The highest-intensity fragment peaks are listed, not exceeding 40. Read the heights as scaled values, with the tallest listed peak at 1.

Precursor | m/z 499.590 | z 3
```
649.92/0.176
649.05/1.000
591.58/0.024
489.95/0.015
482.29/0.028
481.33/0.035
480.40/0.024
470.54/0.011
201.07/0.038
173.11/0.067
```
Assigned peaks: 649.05: y11(2+); 173.11: a2; 591.58: y10(2+)
Assignment: SIDDLEEK(ac)VAHAK
Certainty: speculative, 30%

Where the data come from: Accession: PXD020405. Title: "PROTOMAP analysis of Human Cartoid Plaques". Source species: Homo sapiens. The peptides result from digestion with trypsin. Precursor fragmentation: CID. Low-resolution MS/MS; allow 0.5 m/z on fragment masses.